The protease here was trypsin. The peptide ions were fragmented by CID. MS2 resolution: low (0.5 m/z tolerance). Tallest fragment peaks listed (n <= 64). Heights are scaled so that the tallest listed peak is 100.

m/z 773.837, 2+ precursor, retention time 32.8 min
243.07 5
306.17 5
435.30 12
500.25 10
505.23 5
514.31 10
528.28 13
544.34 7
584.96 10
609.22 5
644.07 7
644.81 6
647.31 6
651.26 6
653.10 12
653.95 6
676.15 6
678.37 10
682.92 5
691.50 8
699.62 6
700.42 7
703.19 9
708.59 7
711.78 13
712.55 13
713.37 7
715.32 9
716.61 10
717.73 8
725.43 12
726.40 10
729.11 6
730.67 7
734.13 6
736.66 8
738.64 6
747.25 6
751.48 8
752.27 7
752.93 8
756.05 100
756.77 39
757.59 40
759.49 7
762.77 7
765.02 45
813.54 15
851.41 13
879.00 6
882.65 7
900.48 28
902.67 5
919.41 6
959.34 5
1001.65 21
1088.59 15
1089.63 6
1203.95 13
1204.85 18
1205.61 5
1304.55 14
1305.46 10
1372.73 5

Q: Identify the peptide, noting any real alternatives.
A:
#1 IETDSTSTNYEMR	very high

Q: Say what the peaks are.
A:
  306.17 y2
  435.30 y3
  813.54 y6
  900.48 y7
  1001.65 y8
  1088.59 y9
  1304.55 y11
  653.10 y11^2+
  243.07 b2
  647.31 b6
  1372.73 b12
  882.65 y7-H2O
  528.28 b5-H2O
  716.61 b7-H2O
  765.02 precursor-H2O^2+
  1089.63 y9 isotope
  1305.46 y11 isotope